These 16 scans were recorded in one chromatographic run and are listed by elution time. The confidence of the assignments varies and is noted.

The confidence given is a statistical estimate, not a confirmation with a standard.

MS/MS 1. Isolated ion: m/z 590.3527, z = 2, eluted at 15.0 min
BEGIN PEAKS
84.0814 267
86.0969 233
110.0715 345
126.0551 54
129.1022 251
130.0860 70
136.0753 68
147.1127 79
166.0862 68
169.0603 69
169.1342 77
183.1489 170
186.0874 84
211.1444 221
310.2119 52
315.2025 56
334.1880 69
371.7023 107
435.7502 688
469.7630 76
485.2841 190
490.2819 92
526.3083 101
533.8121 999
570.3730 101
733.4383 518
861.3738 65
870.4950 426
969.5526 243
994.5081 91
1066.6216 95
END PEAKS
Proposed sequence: IPVHYVRPAK
Probability: 99%
Alternative assignments: none found
Elemental formula: C56H90N16O12; Precursor error: -1.3 ppm; Bonds covered: 7 of 9; Source protein: SUEL-type lectin domain-containing protein (NEZAVI_LOCUS14679, A0A9P0HSF6); Measured neutral mass: 1178.691 Da; Order not fixed by the main ion series: V6-R7, P8-A9
Marked peaks:
147.1127	y1
315.2025	y3
570.3730	y5
733.4383	y6
870.4950	y7
435.7502	y7^2
485.2841	y8^2
1066.6216	y9
533.8121	y9^2
211.1444	b2
310.2119	b3
129.1022	y1-H2O
130.0860	y1-NH3
183.1489	a2
334.1880	int. PVH
84.0814	imm. K-NH3
86.0969	imm. L/I
110.0715	imm. H
136.0753	imm. Y

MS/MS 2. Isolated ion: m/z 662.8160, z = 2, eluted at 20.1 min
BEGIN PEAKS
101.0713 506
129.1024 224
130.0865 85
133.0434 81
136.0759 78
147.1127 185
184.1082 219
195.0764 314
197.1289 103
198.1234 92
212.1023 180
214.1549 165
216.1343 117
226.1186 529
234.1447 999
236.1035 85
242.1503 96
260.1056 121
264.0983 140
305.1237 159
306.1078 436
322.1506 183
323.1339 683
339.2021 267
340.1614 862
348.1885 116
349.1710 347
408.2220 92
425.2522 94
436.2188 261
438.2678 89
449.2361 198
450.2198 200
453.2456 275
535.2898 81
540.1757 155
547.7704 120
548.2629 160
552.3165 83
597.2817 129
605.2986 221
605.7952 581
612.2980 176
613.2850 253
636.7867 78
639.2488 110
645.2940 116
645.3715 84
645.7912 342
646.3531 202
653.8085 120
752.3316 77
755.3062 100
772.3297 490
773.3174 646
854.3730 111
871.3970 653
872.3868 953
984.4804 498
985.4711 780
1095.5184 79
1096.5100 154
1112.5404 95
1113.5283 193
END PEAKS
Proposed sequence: NPQIVC(cam)YTN(deam)SK
Probability: 98%
Alternative assignments: none found
Elemental formula: C56H89N15O20S; Precursor error: +3.4 ppm; Bonds covered: 10 of 10; Source protein: Uncharacterized protein (NEZAVI_LOCUS14726, A0A9P0MYA5); Measured neutral mass: 1323.617 Da; Order not fixed by the main ion series: none
Marked peaks:
147.1127	y1
234.1447	y2
349.1710	y3
450.2198	y4
613.2850	y5
773.3174	y6
872.3868	y7
985.4711	y8
1113.5283	y9
605.7952	y10^2
212.1023	b2
340.1614	b3
453.2456	b4
552.3165	b5
129.1024	y1-H2O
130.0865	y1-NH3
216.1343	y2-H2O
755.3062	y6-H2O
854.3730	y7-H2O
1095.5184	y9-H2O
1096.5100	y9-NH3
548.2629	y9-H2O^2
597.2817	y10-NH3^2
195.0764	b2-NH3
322.1506	b3-H2O
323.1339	b3-NH3
436.2188	b4-NH3
535.2898	b5-NH3
184.1082	a2
425.2522	a4
653.8085	parent-H2O^2
198.1234	int. PQ-CO
214.1549	int. QI-CO
226.1186	int. PQ
242.1503	int. QI
260.1056	int. VC(cam)
339.2021	int. PQI
540.1757	int. C(cam)YTN(deam)
101.0713	imm. Q
133.0434	imm. C(cam)
136.0759	imm. Y

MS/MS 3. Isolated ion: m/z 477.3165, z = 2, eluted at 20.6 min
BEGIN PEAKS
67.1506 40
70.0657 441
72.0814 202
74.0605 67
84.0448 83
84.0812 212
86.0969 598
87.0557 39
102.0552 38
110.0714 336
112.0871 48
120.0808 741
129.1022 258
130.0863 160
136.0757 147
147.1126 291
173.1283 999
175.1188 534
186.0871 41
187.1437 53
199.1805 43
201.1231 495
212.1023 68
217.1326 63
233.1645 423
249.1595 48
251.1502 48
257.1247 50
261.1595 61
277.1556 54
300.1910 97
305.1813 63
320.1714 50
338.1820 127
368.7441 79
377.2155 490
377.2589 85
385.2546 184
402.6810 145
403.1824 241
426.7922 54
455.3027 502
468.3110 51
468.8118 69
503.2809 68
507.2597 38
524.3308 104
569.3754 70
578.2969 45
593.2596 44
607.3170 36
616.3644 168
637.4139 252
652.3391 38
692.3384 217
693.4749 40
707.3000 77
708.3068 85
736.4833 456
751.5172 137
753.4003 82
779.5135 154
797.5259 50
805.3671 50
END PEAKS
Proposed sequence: TVVLRPIR
Probability: 95%
Alternative assignments: none found
Elemental formula: C43H80N14O10; Precursor error: +0.3 ppm; Bonds covered: 5 of 7; Source protein: Translocon-associated protein subunit beta (NEZAVI_LOCUS15400, A0A9P0MUL6); Measured neutral mass: 952.618 Da; Order not fixed by the main ion series: L4-R5, P6-I7
Marked peaks:
175.1188	y1
385.2546	y3
377.2589	y6^2
426.7922	y7^2
201.1231	b2
300.1910	b3
569.3754	b5
779.5135	b7
524.3308	y4-NH3
637.4139	y5-NH3
736.4833	y6-NH3
368.7441	y6-NH3^2
74.0605	a1
173.1283	a2
751.5172	a7
468.3110	parent-H2O^2
70.0657	imm. P
72.0814	imm. V
86.0969	imm. L/I
112.0871	imm. R-NH3

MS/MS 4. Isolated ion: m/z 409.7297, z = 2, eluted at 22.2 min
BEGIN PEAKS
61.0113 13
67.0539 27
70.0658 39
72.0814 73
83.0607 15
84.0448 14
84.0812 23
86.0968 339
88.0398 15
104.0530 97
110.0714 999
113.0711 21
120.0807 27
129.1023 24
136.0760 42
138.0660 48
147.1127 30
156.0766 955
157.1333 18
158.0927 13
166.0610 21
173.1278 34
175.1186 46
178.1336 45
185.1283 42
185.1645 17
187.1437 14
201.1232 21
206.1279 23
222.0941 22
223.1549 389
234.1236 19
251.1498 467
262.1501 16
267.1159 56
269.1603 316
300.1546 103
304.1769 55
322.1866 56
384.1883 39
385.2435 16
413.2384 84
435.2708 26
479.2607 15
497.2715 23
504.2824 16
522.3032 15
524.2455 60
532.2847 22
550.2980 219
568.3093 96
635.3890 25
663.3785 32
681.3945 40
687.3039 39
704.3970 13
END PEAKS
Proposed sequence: HLALDIH
Probability: 99%
Alternative assignments: none found
Elemental formula: C37H59N11O10; Precursor error: +0.3 ppm; Bonds covered: 6 of 6; Source protein: Large ribosomal subunit protein uL6 (NEZAVI_LOCUS15330, A0A9P0MZ24); Measured neutral mass: 817.445 Da; Order not fixed by the main ion series: none
Marked peaks:
156.0766	y1
269.1603	y2
384.1883	y3
497.2715	y4
568.3093	y5
681.3945	y6
251.1498	b2
322.1866	b3
435.2708	b4
550.2980	b5
663.3785	b6
138.0660	y1-H2O
479.2607	y4-H2O
304.1769	b3-H2O
532.2847	b5-H2O
223.1549	a2
522.3032	a5
635.3890	a6
157.1333	int. LA-CO
185.1283	int. LA
300.1546	int. ALD
413.2384	int. LALD
86.0968	imm. L/I
88.0398	imm. D
110.0714	imm. H

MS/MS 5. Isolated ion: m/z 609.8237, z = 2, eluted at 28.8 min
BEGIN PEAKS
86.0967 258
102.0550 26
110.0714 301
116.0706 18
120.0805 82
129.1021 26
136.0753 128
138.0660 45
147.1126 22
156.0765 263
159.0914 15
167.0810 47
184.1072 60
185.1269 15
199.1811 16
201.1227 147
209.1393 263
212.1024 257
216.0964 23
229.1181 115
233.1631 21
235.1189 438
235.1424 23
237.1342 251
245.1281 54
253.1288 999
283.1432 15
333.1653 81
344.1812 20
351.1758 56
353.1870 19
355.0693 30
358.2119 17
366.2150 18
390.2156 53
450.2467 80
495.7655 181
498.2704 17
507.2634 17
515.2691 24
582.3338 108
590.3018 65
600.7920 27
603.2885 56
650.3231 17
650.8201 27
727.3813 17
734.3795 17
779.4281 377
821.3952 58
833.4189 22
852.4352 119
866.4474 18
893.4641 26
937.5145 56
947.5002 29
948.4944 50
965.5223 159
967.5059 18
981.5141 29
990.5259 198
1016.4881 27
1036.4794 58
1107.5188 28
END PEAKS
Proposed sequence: HVNVGTPFIPH isolated at M+1
Probability: 99%
Alternative assignments: none found
Elemental formula: C57H84N16O14; Bonds covered: 8 of 10; Source protein: Pyruvate dehydrogenase E1 component subunit alpha (NEZAVI_LOCUS13972, A0A9P0MVI2); Measured neutral mass: 1217.633 Da (M+1 peak); Order not fixed by the main ion series: H1-V2, T6-P7
Marked peaks:
156.0765	y1
253.1288	y2
366.2150	y3
981.5141	y9
237.1342	b2
351.1758	b3
450.2467	b4
507.2634	b5
353.1870	b7^2
852.4352	b8
965.5223	b9
138.0660	y1-H2O
235.1189	y2-H2O
333.1653	b3-H2O
590.3018	b6-H2O
344.1812	b7-H2O^2
947.5002	b9-H2O
948.4944	b9-NH3
209.1393	a2
245.1281	int. PF
358.2119	int. PFI
86.0967	imm. L/I
110.0714	imm. H
120.0805	imm. F

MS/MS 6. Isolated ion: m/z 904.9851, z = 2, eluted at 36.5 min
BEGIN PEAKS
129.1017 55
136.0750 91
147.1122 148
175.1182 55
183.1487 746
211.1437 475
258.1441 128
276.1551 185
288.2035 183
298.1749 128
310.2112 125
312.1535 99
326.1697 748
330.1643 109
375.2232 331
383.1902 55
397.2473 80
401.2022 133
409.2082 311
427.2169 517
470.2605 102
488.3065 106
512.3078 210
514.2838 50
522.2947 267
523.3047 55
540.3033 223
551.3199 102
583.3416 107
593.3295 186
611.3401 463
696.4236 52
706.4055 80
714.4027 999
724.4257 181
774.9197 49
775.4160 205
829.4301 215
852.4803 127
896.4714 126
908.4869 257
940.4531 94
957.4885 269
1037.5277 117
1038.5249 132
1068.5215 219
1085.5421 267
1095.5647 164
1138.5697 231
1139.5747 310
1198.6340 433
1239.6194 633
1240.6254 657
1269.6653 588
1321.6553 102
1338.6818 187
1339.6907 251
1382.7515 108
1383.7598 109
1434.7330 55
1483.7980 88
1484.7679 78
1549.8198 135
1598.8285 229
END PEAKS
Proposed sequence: TASPLVTTEGESIYIAR isolated at M+1
Probability: 90%
Alternative assignments: none found
Elemental formula: C79H130N20O28; Bonds covered: 9 of 16; Source protein: Uncharacterized protein (NEZAVI_LOCUS840, A0A9P0H1Y7); Measured neutral mass: 1807.956 Da (M+1 peak); Order not fixed by the main ion series: T1-S3, P4-L5, E11-I13, Y14-A16
Marked peaks:
175.1182	y1
522.2947	y4
908.4869	y8
1037.5277	y9
1138.5697	y10
1239.6194	y11
1338.6818	y12
774.9197	y14^2
470.2605	b5
957.4885	b10
1321.6553	y12-NH3
1434.7330	y13-NH3
551.3199	b6-H2O
1068.5215	b11-H2O
136.0750	imm. Y
775.4160	y14^2+i
1038.5249	y9+i
1139.5747	y10+i
1240.6254	y11+i
1339.6907	y12+i

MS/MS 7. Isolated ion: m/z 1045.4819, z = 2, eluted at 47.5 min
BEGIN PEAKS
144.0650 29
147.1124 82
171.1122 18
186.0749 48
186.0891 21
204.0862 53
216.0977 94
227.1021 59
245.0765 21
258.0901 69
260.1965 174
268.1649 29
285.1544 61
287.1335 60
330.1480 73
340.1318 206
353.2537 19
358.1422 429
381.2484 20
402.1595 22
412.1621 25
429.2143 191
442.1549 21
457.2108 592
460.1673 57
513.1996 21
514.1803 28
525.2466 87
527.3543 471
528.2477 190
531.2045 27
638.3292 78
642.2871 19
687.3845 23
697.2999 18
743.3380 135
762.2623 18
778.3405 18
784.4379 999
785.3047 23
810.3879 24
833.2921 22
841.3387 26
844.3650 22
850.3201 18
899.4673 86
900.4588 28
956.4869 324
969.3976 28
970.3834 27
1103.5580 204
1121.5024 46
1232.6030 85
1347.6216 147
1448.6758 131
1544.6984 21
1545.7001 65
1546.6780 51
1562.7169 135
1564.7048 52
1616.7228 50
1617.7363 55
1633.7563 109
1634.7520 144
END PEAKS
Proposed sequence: C(pyrocam)TIVANTDEFGDPC(cam)PGIIK
Probability: 70%
Alternative assignments: none found
Measured neutral mass: 2088.949 Da
Marked peaks:
147.1124	y1
260.1965	y2
527.3543	y5
687.3845	y6
784.4379	y7
899.4673	y8
956.4869	y9
1103.5580	y10
1232.6030	y11
1347.6216	y12
1448.6758	y13
1562.7169	y14
1633.7563	y15
358.1422	b3
457.2108	b4
528.2477	b5
642.2871	b6
743.3380	b7
1544.6984	y14-H2O
1545.7001	y14-NH3
1616.7228	y15-NH3
340.1318	b3-H2O
841.3387	b8-NH3
969.3976	b9-H2O
970.3834	b9-NH3
330.1480	a3
429.2143	a4
171.1122	int. VA
186.0891	int. AN
216.0977	int. NT
245.0765	int. DE
258.0901	int. PC(cam)
268.1649	int. PGI
285.1544	int. VAN
287.1335	int. ANT
381.2484	int. PGII
402.1595	int. ANTD
412.1621	int. PC(cam)PG
460.1673	int. NTDE
525.2466	int. PC(cam)PGI
638.3292	int. PC(cam)PGII
1617.7363	y15-NH3+i
1634.7520	y15+i

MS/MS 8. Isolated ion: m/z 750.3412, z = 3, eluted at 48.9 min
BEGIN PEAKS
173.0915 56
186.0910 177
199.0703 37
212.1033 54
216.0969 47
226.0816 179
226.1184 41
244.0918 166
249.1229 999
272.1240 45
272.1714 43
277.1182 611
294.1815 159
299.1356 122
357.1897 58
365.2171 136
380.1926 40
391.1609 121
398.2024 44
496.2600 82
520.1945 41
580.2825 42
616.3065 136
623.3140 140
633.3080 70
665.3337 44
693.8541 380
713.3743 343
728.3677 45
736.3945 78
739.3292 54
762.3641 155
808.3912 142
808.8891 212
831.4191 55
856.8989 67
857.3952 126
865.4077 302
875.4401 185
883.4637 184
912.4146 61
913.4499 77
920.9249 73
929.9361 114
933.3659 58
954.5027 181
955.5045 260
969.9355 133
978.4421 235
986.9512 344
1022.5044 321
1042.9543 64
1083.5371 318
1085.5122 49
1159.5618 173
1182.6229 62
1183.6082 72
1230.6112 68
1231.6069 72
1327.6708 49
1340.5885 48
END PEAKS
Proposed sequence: FENENNN(deam)GVAHFLEHMAFK
Probability: 90%
Alternative assignments: FENENN(deam)NGVAHFLEHMAFK - 5%
Elemental formula: C100H141N27O31S; Precursor error: +0.5 ppm; Bonds covered: 15 of 18; Source protein: Mitochondrial-processing peptidase subunit beta (NEZAVI_LOCUS2716, A0A9P0E3Q9); Measured neutral mass: 2248.002 Da; Order not fixed by the main ion series: F1-E2, N6-N7, F18-K19
Marked peaks (top candidate):
294.1815	y2
365.2171	y3
496.2600	y4
633.3080	y5
762.3641	y6
875.4401	y7
1022.5044	y8
1159.5618	y9
580.2825	y9^2
1230.6112	y10
665.3337	y11^2
693.8541	y12^2
808.3912	y14^2
865.4077	y15^2
929.9361	y16^2
986.9512	y17^2
277.1182	b2
391.1609	b3
520.1945	b4
856.8989	y15-NH3^2
920.9249	y16-H2O^2
978.4421	y17-NH3^2
1042.9543	b18-H2O^2
249.1229	a2
216.0969	int. EN-CO
226.0816	int. EN-H2O
244.0918	int. EN
272.1240	int. N(deam)GV
380.1926	int. LEH
808.8891	y14^2+i
857.3952	y15-NH3^2+i
1231.6069	y10+i

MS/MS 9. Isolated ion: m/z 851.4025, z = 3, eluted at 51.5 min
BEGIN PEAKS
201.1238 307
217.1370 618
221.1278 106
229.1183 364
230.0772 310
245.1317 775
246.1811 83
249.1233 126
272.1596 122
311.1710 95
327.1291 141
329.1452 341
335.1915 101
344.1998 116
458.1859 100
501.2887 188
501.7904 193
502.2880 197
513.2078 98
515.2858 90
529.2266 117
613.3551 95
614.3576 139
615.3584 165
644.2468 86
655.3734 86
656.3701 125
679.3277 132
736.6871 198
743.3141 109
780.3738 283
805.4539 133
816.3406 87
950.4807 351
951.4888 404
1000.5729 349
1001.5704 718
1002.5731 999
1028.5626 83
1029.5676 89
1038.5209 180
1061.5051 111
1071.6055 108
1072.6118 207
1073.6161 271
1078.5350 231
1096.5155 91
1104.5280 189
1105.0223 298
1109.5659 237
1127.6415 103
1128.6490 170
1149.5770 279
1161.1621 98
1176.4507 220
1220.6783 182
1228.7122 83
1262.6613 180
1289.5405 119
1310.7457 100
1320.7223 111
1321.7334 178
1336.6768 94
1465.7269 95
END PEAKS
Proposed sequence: NDVEASEAMNDILAQVATNTETSK isolated at M+1
Probability: 99%
Alternative assignments: none found
Elemental formula: C103H171N29O44S; Bonds covered: 13 of 23; Source protein: GAE domain-containing protein (NEZAVI_LOCUS12051, A0A9P0HK01); Measured neutral mass: 2551.186 Da (M+1 peak); Order not fixed by the main ion series: N1-D2, S6-A8, M9-D11, V16-A17, N19-E21, T22-K24
Marked peaks:
335.1915	y3
679.3277	y6
780.3738	y7
950.4807	y9
1078.5350	y10
1149.5770	y11
1262.6613	y12
230.0772	b2
329.1452	b3
458.1859	b4
529.2266	b5
816.3406	b8
1176.4507	b11
1289.5405	b12
1061.5051	y10-NH3
272.1596	int. VAT
951.4888	y9+i

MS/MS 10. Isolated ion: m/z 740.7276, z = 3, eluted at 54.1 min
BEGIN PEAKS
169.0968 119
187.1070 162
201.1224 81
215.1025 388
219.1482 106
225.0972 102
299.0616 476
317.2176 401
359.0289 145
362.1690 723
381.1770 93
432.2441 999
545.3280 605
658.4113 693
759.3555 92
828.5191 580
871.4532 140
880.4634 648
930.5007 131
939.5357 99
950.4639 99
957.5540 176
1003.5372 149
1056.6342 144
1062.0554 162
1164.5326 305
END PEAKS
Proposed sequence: VDFVTETDKEVEGILIN(deam)GLK
Probability: 99%
Alternative assignments: none found
Elemental formula: C99H162N22O35; Precursor error: +1.7 ppm; Bonds covered: 10 of 19; Source protein: Inositol-1-monophosphatase (NEZAVI_LOCUS1607, A0A9P0EAL7); Measured neutral mass: 2219.161 Da; Order not fixed by the main ion series: V1-D2, T5-E10, G13-I14, G18-K20
Marked peaks:
317.2176	y3
432.2441	y4
545.3280	y5
658.4113	y6
828.5191	y8
957.5540	y9
1056.6342	y10
880.4634	y16^2
1003.5372	y18^2
215.1025	b2
362.1690	b3
1164.5326	b10
939.5357	y9-H2O
871.4532	y16-H2O^2
187.1070	a2
201.1224	int. VT

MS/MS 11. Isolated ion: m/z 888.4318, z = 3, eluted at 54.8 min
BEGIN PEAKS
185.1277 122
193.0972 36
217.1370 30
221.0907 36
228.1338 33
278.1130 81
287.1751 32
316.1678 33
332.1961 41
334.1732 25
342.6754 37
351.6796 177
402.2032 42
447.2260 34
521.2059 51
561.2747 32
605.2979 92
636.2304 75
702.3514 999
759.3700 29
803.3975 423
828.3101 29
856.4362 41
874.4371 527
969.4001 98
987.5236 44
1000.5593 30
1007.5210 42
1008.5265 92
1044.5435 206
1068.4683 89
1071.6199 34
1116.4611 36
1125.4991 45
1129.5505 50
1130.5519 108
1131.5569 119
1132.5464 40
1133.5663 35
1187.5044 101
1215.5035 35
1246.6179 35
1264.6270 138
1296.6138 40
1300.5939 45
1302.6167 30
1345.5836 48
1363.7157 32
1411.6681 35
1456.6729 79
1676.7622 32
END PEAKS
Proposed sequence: ALFPMYEDGYLVGYGLATPGTGSAGR
Probability: 99%
Alternative assignments: none found
Elemental formula: C121H179N29O37S; Precursor error: -0.1 ppm; Bonds covered: 14 of 25; Source protein: Uncharacterized protein (NEZAVI_LOCUS6971, A0A9P0H836); Measured neutral mass: 2662.274 Da; Order not fixed by the main ion series: P4-Y10, G20-T21, G22-R26
Marked peaks:
447.2260	y5
605.2979	y7
702.3514	y8
351.6796	y8^2
803.3975	y9
402.2032	y9^2
874.4371	y10
987.5236	y11
1044.5435	y12
1264.6270	y14
1296.6138	y25^2
185.1277	b2
332.1961	b3
1187.5044	b10
1300.5939	b11
1456.6729	b13
1676.7622	b15
342.6754	y8-H2O^2
1246.6179	y14-H2O
193.0972	int. GY-CO
221.0907	int. GY
278.1130	int. GYG
334.1732	int. GYL
521.2059	int. PMYE
636.2304	int. PMYED

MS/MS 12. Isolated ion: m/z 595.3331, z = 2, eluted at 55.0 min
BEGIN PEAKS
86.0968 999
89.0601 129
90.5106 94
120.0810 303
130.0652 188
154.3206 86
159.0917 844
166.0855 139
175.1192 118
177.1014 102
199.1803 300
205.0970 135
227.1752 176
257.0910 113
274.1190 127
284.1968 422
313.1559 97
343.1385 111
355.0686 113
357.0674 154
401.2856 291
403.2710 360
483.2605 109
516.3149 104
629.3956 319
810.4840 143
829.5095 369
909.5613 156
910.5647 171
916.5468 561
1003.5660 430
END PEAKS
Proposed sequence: WSSSLLDLLR
Probability: 99%
Alternative assignments: none found
Elemental formula: C54H88N14O16; Precursor error: +1.2 ppm; Bonds covered: 7 of 9; Source protein: UDP-glucose:glycoprotein glucosyltransferase (NEZAVI_LOCUS8455, A0A9P0HBH6); Measured neutral mass: 1188.652 Da; Order not fixed by the main ion series: S4-L5
Marked peaks:
175.1192	y1
401.2856	y3
516.3149	y4
629.3956	y5
829.5095	y7
916.5468	y8
1003.5660	y9
274.1190	b2
343.1385	b3-H2O
199.1803	int. LL-CO
227.1752	int. LL
86.0968	imm. L/I
159.0917	imm. W

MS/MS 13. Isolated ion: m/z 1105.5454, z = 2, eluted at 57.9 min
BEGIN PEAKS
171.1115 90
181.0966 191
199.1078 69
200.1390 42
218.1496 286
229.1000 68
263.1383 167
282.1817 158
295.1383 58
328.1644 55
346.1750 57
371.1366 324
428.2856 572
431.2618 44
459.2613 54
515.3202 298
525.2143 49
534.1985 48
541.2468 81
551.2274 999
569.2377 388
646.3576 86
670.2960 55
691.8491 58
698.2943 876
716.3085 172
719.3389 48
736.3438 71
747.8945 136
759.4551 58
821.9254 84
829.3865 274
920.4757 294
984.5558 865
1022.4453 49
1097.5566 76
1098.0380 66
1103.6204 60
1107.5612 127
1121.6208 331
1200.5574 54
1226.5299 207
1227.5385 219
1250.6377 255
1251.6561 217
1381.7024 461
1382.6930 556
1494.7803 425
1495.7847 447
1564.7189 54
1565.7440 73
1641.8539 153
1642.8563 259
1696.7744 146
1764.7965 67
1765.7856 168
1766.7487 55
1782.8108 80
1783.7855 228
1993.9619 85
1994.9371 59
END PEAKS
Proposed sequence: C(cam)IN(-nh3)PTFIMEHPQIMSPLAK
Probability: 75%
Alternative assignments: none found
Measured neutral mass: 2209.076 Da
Marked peaks:
218.1496	y2
428.2856	y4
515.3202	y5
646.3576	y6
759.4551	y7
984.5558	y9
1121.6208	y10
1250.6377	y11
1381.7024	y12
1494.7803	y13
747.8945	y13^2
1641.8539	y14
920.4757	y16^2
371.1366	b3
569.2377	b5
716.3085	b6
829.3865	b7
1226.5299	b10
1564.7189	b13
1782.8108	b15
200.1390	y2-H2O
1103.6204	y10-H2O
551.2274	b5-H2O
698.2943	b6-H2O
1764.7965	b15-H2O
1765.7856	b15-NH3
541.2468	a5
171.1115	int. PT-CO
181.0966	int. PT-H2O
199.1078	int. PT
282.1817	int. PLA
328.1644	int. PTF-H2O
346.1750	int. PTF
459.2613	int. PTFI
719.3389	int. PTFIME
1227.5385	b10+i
1495.7847	y13+i
1642.8563	y14+i

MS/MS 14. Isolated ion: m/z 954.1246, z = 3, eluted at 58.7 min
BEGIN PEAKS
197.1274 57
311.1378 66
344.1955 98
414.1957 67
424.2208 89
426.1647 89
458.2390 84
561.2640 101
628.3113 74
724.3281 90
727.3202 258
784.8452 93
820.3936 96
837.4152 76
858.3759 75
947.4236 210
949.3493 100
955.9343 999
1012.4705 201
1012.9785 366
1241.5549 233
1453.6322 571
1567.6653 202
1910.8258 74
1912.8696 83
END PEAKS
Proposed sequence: ANLDFYILPVFNPDGYEYTHTTNR
Probability: 90%
Alternative assignments: none found
Elemental formula: C132H186N32O40; Precursor error: +0.5 ppm; Bonds covered: 9 of 23; Source protein: Peptidase M14 domain-containing protein (NEZAVI_LOCUS11112, A0A9P0MRF5); Measured neutral mass: 2859.352 Da; Order not fixed by the main ion series: A1-D4, P9-F11, P13-D14, G15-T19, H20-R24
Marked peaks:
628.3113	y5
1241.5549	y10
1453.6322	y12
727.3202	y12^2
1567.6653	y13
955.9343	y16^2
1012.4705	y17^2
414.1957	b4
561.2640	b5
724.3281	b6
837.4152	b7
947.4236	y16-NH3^2
820.3936	b7-NH3
197.1274	int. PV
311.1378	int. FY
344.1955	int. PVF
424.2208	int. FYI
426.1647	int. DFY
458.2390	int. PVFN
1012.9785	y17^2+i

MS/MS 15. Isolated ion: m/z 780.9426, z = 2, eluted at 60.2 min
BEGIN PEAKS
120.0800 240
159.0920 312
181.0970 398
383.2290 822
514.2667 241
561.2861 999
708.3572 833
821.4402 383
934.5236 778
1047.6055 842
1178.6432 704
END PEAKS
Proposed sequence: PTLAMILLFPTSEK
Probability: 90%
Alternative assignments: none found
Elemental formula: C73H121N15O20S; Precursor error: +4.7 ppm; Bonds covered: 6 of 13; Source protein: Ubiquitin carboxyl-terminal hydrolase (NEZAVI_LOCUS2711, A0A9P0H1S7); Measured neutral mass: 1559.871 Da; Order not fixed by the main ion series: P1-A4, P10-K14
Marked peaks:
561.2861	y5
708.3572	y6
821.4402	y7
934.5236	y8
1047.6055	y9
1178.6432	y10
383.2290	b4
514.2667	b5
181.0970	b2-H2O
120.0800	imm. F

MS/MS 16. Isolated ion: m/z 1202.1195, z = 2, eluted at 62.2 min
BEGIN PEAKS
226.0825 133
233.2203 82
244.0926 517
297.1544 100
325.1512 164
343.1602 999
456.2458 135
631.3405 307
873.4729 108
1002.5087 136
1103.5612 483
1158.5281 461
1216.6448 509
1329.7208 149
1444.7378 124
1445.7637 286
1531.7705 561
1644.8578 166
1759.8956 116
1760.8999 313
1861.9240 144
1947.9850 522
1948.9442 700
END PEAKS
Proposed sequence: ENVISTDLSDILTEEIEQQVK
Probability: 90%
Alternative assignments: none found
Elemental formula: C102H171N25O41; Precursor error: +7.5 ppm; Bonds covered: 13 of 20; Source protein: Nop domain-containing protein (NEZAVI_LOCUS2261, A0A9P0GYT1); Measured neutral mass: 2402.224 Da; Order not fixed by the main ion series: E1-N2, S5-T6, E15-I16, E17-K21
Marked peaks:
631.3405	y5
873.4729	y7
1002.5087	y8
1103.5612	y9
1216.6448	y10
1329.7208	y11
1444.7378	y12
1531.7705	y13
1644.8578	y14
1759.8956	y15
1947.9850	y17
244.0926	b2
343.1602	b3
456.2458	b4
226.0825	b2-H2O
325.1512	b3-H2O

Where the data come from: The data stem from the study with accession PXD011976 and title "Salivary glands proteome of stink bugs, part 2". The sample originates from Nezara viridula. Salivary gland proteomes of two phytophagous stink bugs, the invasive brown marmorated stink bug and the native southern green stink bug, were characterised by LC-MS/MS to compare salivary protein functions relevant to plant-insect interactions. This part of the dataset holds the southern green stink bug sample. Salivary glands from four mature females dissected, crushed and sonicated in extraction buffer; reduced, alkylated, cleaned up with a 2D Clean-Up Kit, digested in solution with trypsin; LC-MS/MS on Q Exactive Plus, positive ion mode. Recorded for this sample: material: salivary glands; sex and stage: mature female; extract: soluble protein extract, trypsin digest. Digestion: trypsin. Spectra from Q Exactive Plus.